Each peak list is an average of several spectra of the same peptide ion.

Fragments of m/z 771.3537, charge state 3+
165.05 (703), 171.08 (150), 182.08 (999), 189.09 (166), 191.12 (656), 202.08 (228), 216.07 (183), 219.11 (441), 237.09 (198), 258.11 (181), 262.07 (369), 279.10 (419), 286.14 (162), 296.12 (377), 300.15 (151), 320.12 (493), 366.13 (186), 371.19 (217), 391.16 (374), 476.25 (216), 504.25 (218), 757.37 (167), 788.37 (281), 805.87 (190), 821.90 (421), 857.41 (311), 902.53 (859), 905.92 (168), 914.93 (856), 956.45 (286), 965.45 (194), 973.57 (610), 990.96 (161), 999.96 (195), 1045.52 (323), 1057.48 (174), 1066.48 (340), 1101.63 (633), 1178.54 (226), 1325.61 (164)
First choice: FAGDLFHTRPLEEEADTSNY
Confidence in the match: 99%
Modified residues: none; Formula: C102H146N26O36; Cleavages seen: 12 of 19; Organism: Escherichia coli
Ion assignments: 171.08 (int(TS-H2O)), 182.08 (y1), 189.09 (int(TS)), 191.12 (a2), 202.08 (int(SN)), 219.11 (b2), 279.10 (y2-NH3), 286.14 (int(GDL)), 296.12 (y2), 366.13 (y3-NH3), 391.16 (b4), 476.25 (a5), 504.25 (b5), 757.37 (b13++), 788.37 (b7), 821.90 (b14++), 857.41 (b15++), 905.92 (b16-H2O++), 914.93 (b16++), 956.45 (b17-H2O++), 965.45 (b17++), 999.96 (b18-H2O++), 1045.52 (b9), 1057.48 (b19-NH3++)

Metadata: The origin of the sample is Escherichia coli. Fragmentation | HCD.